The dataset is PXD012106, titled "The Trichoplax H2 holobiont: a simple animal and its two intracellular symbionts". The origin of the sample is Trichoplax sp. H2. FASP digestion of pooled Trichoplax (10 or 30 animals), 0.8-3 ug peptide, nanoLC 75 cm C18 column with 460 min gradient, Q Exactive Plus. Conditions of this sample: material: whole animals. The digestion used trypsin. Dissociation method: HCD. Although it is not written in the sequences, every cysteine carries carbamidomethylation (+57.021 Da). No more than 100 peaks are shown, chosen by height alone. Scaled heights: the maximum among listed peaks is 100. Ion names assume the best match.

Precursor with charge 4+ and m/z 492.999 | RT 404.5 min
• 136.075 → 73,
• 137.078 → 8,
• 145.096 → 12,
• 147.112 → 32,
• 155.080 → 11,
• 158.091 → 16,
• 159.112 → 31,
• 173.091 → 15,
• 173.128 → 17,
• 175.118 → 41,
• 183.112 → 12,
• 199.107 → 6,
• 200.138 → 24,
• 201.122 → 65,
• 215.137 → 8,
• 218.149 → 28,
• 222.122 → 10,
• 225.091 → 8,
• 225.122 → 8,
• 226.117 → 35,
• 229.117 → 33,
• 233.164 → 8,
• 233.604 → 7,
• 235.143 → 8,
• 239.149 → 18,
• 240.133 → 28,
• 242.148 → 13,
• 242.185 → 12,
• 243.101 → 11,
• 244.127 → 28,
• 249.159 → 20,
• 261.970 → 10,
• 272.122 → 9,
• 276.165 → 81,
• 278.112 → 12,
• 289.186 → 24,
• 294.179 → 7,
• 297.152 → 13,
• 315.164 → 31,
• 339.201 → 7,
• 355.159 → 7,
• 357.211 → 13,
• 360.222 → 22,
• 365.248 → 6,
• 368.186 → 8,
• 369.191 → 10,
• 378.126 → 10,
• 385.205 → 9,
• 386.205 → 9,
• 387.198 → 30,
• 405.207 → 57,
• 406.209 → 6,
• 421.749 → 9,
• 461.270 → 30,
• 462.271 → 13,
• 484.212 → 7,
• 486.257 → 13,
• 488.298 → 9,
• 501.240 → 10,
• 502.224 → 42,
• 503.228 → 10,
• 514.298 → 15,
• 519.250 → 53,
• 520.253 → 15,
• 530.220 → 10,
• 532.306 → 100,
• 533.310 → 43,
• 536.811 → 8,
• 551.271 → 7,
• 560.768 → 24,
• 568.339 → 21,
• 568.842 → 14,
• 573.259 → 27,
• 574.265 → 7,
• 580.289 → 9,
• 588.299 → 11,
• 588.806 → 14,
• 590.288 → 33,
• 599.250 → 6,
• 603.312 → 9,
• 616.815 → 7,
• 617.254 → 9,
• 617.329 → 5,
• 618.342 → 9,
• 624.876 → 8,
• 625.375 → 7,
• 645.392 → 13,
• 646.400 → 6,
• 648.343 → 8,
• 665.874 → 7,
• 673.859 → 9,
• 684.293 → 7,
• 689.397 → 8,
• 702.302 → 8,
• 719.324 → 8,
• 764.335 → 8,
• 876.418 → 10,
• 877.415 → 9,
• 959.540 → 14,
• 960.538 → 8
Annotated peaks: 175.12 [y1 +R] | 276.17 [y2 +T] | 405.21 [y3 +E] | 590.29 [y5 +AN] | 719.32 [y6 +E] | 519.25 [b4] | 158.09 [y1-17] | 573.26 [y5-17] | 702.30 [y6-17] | 239.15 [b2-18] | 240.13 [b2-17] | 387.20 [b3-17] | 501.24 [b4-18] | 502.22 [b4-17] | 617.25 [b5-17] | 876.42 [b7-18] | 560.77 [b9-17(2+)] | 616.82 [b10-18(2+)] | 357.21 [int. LKD] | 378.13 [int. FDD] | 486.26 [int. KDLE] | 406.21 [y3+i] | 503.23 [b4-17+i] | 520.25 [b4+i] | 574.27 [y5-17+i] | 877.42 [b7-18+i]
Best match: QKFDDFLKDLEANETR
Confidence: 90%
PTMs: none; Chemical formula: C86H133N23O30; Monoisotopic mass: 1967.9589 Da; Bond coverage: 6 of 15; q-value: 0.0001; Neutral mass: 1967.967 Da; Order taken from the database: Q1-D4, D5-L10, A12-N13
Looks chimeric with: AKDINKEVYNFLATAAAK, charge 4, m/z 492.52; its peaks: 147.11 [y1] | 200.14 [b2] | 218.15 [y2] | 289.19 [y3] | 315.16 [b3] | 360.22 [y4] | 461.27 [y5] | 532.31 [y6] | 645.39 [y7]